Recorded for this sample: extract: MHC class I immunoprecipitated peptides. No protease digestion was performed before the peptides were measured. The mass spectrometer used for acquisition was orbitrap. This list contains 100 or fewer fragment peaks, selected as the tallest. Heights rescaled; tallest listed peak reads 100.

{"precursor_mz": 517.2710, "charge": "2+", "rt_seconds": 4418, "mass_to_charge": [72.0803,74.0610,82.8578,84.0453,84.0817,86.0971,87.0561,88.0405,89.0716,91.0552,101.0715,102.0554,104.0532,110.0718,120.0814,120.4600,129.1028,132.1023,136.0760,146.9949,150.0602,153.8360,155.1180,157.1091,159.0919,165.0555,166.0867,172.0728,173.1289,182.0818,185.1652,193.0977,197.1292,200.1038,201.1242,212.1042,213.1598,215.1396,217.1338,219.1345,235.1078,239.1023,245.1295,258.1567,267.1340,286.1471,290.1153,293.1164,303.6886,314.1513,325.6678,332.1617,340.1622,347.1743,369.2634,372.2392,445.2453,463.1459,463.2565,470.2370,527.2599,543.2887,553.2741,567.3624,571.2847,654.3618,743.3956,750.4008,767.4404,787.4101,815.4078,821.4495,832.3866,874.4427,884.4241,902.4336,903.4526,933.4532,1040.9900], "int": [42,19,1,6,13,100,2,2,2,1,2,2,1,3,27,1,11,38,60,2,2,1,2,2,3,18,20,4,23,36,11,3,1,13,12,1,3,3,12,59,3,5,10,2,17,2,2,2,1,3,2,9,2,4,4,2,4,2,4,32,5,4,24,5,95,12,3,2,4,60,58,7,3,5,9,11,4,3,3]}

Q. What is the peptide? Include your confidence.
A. RTPDTPFSL 99%

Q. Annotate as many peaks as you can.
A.
- y1, 132.1023
- y2, 219.1345
- y4, 463.2565
- b2, 258.1567
- b4, 470.2370
- b5, 571.2847
- b5 2+, 286.1471
- b7, 815.4078
- b8, 902.4336
- y2-H2O, 201.1242
- y4-H2O, 445.2453
- b5-H2O, 553.2741
- b6-H2O 2+, 325.6678
- b8-H2O, 884.4241
- a5, 543.2887
- a7, 787.4101
- a8, 874.4427
- internal PF-CO, 217.1338
- internal FS, 235.1078
- internal PF, 245.1295
- internal PFS-H2O, 314.1513
- internal PFS, 332.1617
- imm T, 74.0610
- imm L/I, 86.0971
- imm D, 88.0405
- imm F, 120.0814

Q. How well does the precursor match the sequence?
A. Theoretical m/z 517.2693; mass error +3.3 ppm.

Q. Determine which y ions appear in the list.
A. y1, y2 and y4.